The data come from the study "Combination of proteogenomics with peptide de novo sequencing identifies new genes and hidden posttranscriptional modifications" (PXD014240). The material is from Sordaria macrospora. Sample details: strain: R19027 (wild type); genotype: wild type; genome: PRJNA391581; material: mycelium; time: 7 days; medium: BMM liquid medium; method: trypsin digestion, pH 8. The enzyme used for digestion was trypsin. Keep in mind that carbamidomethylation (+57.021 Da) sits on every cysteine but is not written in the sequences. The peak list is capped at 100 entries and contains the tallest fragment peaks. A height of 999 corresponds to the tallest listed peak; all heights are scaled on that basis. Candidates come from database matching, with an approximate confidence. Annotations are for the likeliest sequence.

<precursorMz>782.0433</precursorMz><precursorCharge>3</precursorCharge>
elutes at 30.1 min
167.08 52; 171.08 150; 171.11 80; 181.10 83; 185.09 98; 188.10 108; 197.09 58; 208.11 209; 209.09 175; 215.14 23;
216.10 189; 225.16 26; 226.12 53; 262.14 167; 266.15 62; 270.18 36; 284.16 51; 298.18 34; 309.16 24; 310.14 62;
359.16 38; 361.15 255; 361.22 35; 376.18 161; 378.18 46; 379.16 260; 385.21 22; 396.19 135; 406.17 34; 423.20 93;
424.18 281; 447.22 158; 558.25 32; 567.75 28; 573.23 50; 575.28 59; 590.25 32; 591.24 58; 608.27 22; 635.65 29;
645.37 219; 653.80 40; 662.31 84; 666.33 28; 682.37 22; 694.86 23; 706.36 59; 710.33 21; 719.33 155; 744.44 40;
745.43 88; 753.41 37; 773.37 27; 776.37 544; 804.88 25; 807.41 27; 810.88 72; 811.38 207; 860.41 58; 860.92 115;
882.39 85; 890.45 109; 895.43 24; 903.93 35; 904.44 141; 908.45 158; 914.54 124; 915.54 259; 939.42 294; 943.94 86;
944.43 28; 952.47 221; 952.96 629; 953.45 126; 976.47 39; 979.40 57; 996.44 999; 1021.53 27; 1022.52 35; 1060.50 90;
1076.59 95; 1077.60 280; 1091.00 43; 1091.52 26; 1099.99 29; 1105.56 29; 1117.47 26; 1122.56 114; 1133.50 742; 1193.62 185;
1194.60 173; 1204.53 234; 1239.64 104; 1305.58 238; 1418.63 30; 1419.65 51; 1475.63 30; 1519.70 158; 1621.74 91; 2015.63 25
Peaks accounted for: y2 = 262.14, y3 = 376.18, y4 = 447.22, y5 = 575.28, y6 = 662.31, y7 = 719.33, y8 = 882.39, y9 = 939.42, y10 = 996.44, y11 = 1133.50, y12 = 1204.53, y13 = 1305.58, y15 = 1519.70, y16++ = 810.88, y17++ = 860.41, y18++ = 903.93, y19++ = 952.47, b2 = 226.12, y3-NH3 = 359.16, y5-NH3 = 558.25, y10-NH3 = 979.40, y19-NH3++ = 943.94, b2-H2O = 208.11, b2-NH3 = 209.09, b3-H2O = 309.16, b3-NH3 = 310.14, b4-H2O = 423.20, b4-NH3 = 424.18, b6-NH3 = 608.27, b7-H2O = 706.36, b8-H2O = 807.41, b9-H2O = 908.45, b10-H2O = 1021.53, b10-NH3 = 1022.52, b11-H2O = 1122.56, b12-H2O = 1193.62, b12-NH3 = 1194.60, b13-NH3++ = 666.33, b16-NH3++ = 804.88, b22-NH3++ = 1091.00, precursor-NH3+++ = 776.37, PS internal = 185.09, TN-CO internal = 188.10, TL internal = 215.14, TN internal = 216.10, PSV-H2O internal = 266.15, PSV internal = 284.16, PSVT internal = 385.21
Proposed peptides:
1. QPTNPSVTTLTAHGGYGSQANDK: very strong
Molecular formula: C98H154N30O37
Explained intensity: 60%
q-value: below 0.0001
Protein match: 5'-3' exoribonuclease 1 (SMACR_06532, A0A8S8ZW71)